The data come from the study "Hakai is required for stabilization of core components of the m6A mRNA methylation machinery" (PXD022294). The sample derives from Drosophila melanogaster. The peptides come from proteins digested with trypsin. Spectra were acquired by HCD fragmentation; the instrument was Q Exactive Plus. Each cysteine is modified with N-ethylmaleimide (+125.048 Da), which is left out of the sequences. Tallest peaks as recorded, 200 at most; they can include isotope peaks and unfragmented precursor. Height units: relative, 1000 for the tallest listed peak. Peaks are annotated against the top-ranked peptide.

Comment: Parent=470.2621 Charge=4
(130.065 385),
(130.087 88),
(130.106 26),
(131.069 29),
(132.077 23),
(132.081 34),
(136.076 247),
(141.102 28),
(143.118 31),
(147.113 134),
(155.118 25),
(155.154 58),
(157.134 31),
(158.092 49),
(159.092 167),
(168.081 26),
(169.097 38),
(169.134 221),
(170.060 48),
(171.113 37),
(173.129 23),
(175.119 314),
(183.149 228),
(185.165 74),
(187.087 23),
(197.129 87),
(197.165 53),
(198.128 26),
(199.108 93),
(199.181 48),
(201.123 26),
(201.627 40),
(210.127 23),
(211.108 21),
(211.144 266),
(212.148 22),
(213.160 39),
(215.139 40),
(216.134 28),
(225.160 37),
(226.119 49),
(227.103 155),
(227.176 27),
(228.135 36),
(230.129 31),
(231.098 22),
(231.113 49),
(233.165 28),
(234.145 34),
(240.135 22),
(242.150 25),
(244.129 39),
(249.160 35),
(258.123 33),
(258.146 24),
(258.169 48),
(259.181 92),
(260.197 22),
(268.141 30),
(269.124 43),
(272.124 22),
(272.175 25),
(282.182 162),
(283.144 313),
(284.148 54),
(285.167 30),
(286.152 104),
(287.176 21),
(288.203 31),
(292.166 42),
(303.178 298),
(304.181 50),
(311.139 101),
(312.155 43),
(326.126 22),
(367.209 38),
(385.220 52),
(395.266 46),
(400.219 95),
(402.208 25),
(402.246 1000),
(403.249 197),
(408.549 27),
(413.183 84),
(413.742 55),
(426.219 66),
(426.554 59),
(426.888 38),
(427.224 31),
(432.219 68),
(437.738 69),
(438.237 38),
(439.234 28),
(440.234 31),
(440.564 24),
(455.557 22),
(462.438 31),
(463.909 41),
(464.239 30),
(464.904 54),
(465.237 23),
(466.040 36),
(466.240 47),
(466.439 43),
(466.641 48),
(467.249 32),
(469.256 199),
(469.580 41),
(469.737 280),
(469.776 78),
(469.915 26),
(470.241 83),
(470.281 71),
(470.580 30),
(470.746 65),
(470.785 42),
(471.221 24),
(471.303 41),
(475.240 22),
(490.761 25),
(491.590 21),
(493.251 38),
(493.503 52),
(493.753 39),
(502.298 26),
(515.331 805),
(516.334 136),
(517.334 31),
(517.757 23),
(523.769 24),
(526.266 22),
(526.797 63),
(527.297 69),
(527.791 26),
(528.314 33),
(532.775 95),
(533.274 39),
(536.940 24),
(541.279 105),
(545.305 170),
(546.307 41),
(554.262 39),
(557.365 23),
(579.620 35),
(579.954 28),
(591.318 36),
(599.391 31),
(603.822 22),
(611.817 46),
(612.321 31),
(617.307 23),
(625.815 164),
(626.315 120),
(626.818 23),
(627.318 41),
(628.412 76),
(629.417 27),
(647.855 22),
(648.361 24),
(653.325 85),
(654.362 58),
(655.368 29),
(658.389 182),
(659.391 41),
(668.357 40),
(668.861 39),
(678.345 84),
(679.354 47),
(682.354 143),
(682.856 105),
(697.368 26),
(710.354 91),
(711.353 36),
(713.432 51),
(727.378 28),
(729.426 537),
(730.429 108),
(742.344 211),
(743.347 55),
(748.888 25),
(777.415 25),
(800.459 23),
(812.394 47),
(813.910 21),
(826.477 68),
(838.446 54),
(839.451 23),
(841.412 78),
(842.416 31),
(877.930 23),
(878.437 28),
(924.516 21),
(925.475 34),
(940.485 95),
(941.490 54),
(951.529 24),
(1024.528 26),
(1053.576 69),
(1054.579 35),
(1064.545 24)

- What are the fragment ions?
  - 175.119: y1+ +R
- 303.178: y2+ +Q
- 402.246: y3+ +V
- 201.627: y3++
- 515.331: y4+ +I
- 258.169: y4++
- 628.412: y5+ +L
- 311.139: b2+ +FY
- 439.234: b3+ +K
- 554.262: b4+ +N(deam)
- 710.354: b6+ +GV
- 838.446: b7+ +K
- 1064.545: b9+ +PE
- 532.775: b9++
- 625.815: b10++ +W
- 682.354: b11++ +L
- 158.092: y1-NH3+
- 285.167: y2-H2O+
- 286.152: y2-NH3+
- 385.220: y3-NH3+
- 269.124: b4-NH3++
- 523.769: b9-H2O++
- 617.307: b10-NH3++
- 283.144: a2+
- 526.266: a4+
- 185.165: int IV-CO
- 199.108: int PE-CO
- 199.181: int LI-CO
- 213.160: int IV
- 216.134: int KN(deam)-CO
- 227.103: int PE
- 227.176: int LI
- 228.135: int VQ
- 244.129: int KN(deam)
- 272.124: int N(deam)GV
- 292.166: int YK
- 400.219: int KN(deam)GV
- 413.183: int PEW
- 541.279: int KPEW
- 136.076: immonium Y
- 159.092: immonium W
- 284.148: a2+ 13C
- 304.181: y2+ 13C
- 403.249: y3+ 13C
- 516.334: y4+ 13C
- 517.334: y4+ 13C2
- 533.274: b9++ 13C
- 626.315: b10++ 13C
- 626.818: b10++ 13C2
- 629.417: y5+ 13C
- 682.856: b11++ 13C
- 711.353: b6+ 13C
- 839.451: b7+ 13C

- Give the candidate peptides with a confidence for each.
  FYKN(deam)GVKPEWLIVQR [firm, 98%]

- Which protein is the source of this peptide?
  Chromodomain-helicase-DNA-binding protein Mi-2 homolog (Mi-2, O97159), residues 602 to 616 (other genes whose proteins hold it: 1).

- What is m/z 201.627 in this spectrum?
  m/z 201.627 is y3++: the last 3 residues (VQR), charge 2+.